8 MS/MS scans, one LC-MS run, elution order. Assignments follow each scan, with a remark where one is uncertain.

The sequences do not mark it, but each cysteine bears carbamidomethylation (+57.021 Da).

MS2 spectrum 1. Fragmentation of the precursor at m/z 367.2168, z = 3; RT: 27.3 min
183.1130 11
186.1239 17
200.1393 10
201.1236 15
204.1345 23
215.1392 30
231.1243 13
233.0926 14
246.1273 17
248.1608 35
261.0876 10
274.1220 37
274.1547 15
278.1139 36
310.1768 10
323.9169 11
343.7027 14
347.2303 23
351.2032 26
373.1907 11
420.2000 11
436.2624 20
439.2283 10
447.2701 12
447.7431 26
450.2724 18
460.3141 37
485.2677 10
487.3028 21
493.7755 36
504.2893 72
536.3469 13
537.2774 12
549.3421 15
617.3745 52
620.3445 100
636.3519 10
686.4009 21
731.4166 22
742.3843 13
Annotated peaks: nothing assigned
Possible peptides: unassigned

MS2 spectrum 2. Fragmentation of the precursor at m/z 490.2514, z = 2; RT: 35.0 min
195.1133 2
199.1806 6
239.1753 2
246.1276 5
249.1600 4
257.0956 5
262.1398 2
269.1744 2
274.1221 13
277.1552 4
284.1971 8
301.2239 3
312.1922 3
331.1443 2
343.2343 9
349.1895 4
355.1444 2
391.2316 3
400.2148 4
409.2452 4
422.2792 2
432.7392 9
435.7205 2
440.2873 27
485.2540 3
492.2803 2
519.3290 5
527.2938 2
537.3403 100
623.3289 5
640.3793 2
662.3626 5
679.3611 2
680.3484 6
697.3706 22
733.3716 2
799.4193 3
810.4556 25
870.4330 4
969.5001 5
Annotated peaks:
m/z 432.74: y7++
m/z 733.37: y6-H2O
Possible peptides:
  DLRDAFSR (possible)
Apparently also in the isolation window: AVLCPPPVK, 2+, precursor 490.78. Ions: b3 284.20, y3 343.23, y4 440.29, y5 537.34, y6 697.37, y7 810.46

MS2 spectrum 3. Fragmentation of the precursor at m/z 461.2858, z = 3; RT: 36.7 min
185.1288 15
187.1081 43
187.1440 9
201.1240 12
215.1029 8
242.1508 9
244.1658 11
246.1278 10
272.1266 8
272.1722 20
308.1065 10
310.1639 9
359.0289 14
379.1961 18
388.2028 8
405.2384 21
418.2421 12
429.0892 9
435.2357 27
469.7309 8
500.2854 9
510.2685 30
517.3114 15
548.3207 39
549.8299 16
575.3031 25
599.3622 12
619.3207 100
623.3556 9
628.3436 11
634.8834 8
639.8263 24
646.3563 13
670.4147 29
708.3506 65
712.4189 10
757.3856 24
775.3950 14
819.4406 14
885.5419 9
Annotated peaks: nothing assigned
Possible peptides: unknown
Several fragments fit a peptide of similar m/z: TRLEQEIATYR, 3+, precursor 460.58. Ions: b4 500.29, y4 510.27, y5 623.36, b5 628.34, b6 757.39

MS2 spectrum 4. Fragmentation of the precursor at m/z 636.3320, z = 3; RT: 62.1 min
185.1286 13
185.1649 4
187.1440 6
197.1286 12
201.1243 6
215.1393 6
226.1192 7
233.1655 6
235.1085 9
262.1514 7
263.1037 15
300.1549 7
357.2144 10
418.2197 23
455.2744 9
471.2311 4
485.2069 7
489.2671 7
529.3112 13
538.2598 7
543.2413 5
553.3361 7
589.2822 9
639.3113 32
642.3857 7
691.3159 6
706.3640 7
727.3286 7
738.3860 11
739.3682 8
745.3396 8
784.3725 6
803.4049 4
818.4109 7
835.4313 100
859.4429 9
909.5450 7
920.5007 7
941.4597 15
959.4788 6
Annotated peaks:
m/z 262.15: y2
m/z 538.26: y4
m/z 639.31: y5
m/z 738.39: y6
m/z 835.43: y7
m/z 418.22: y7++
m/z 185.13: b2
m/z 818.41: y7-NH3
m/z 727.33: b7-NH3
m/z 941.46: b9-NH3
m/z 187.14: internal IT-CO
m/z 197.13: internal PV
m/z 201.12: internal VT
m/z 215.14: internal IT
Possible peptides:
  LATQSNEITIPVTFESR as its M+1 isotope (probable)
Formula: C83H136N22O29; Theoretical neutral mass: 1904.9844 Da

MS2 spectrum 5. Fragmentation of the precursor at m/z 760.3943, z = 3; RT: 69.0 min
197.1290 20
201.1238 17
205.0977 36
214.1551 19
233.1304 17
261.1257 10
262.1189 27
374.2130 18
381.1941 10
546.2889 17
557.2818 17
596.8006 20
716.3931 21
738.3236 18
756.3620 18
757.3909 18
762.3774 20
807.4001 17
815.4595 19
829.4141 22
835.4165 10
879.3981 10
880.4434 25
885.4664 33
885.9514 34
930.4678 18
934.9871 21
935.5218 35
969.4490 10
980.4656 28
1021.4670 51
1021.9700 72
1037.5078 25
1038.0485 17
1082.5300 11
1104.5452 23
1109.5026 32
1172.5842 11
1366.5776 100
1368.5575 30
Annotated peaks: nothing assigned
Possible peptides: not identified

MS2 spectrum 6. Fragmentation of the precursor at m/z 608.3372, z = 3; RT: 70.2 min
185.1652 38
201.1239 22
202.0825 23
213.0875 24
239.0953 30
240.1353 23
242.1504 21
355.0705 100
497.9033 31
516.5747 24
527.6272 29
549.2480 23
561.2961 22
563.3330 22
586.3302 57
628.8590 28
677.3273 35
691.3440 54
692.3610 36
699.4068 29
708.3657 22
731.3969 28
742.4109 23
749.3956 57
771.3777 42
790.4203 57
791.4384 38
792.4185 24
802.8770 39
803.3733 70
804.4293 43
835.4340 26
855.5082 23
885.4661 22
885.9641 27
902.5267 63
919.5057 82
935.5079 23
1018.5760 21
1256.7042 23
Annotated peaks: nothing assigned
Possible peptides: unknown

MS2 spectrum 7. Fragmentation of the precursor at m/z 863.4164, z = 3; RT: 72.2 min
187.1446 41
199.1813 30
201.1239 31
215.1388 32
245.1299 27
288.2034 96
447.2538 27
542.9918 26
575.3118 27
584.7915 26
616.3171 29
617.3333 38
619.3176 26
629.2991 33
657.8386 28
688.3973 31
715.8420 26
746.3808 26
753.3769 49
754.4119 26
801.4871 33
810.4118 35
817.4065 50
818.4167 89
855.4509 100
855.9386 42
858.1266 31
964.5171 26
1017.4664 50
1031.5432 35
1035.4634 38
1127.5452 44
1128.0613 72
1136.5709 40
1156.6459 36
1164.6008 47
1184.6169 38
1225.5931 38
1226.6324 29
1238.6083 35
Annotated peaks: nothing assigned
Possible peptides: no reliable match

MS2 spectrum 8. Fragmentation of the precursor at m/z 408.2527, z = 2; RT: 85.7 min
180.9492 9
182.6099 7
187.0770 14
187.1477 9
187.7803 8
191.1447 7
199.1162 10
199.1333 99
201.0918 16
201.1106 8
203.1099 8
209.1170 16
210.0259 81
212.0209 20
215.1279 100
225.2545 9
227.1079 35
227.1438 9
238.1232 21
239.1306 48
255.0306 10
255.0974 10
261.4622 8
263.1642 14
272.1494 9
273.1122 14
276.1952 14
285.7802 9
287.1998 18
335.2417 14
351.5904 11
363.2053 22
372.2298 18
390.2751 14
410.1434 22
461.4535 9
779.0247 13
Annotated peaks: nothing assigned
Possible peptides: no confident match

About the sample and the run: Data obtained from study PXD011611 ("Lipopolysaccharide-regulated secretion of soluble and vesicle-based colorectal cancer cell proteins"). The material is from Homo sapiens. Sample details: health: colorectal cancer. Peptides were produced with trypsin as the protease. MS instrument: Q Exactive | fragmentation: HCD.